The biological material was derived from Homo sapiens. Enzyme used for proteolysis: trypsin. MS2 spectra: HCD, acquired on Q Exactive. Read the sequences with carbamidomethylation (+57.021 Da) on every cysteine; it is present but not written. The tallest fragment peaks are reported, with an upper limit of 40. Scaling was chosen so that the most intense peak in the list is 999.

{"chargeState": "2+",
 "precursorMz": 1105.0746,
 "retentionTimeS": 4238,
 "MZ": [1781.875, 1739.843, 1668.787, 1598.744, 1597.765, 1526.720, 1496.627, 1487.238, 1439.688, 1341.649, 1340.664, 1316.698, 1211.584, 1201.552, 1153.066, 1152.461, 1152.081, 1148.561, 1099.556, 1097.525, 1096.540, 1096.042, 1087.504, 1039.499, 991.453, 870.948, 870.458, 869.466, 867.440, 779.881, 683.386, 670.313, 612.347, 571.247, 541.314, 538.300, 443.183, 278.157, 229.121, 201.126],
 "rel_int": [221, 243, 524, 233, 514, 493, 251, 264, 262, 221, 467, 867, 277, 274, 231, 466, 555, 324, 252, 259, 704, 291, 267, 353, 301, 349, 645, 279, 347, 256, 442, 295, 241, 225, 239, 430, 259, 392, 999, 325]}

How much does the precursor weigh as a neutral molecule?
The m/z less the proton mass (1.00728), all multiplied by 2, is 2208.135 Da.

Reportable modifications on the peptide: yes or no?
Nope.

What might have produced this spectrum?
KNGQLAASVETAGDSELFLMK
How sure: confident, 99%

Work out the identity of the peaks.
y_2 (278.157), y_4 (538.300), b_5 (541.314), b_6 (612.347), b_7 (683.386), b_16++ (779.881), y_7 (867.440), b_9 (869.466), y_9 (1039.499), precursor-H2O++ (1096.042), precursor-NH3++ (1096.540), b_11 (1099.556), y_11 (1211.584), y_12 (1340.664), y_13 (1439.688), y_14 (1526.720), y_15 (1597.765), y_16 (1668.787), y_17 (1781.875)

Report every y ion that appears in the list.
y2, y4, y7, y9, y11, y12, y13, y14, y15, y16 and y17.

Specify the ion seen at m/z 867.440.
m/z 867.440 is assigned as y_7, that is, the last 7 residues (SELFLMK), charge 1+.

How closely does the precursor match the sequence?
m/z (calc) = 1105.0621; error = +11.3 ppm.

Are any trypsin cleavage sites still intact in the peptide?
1 altogether: after K1.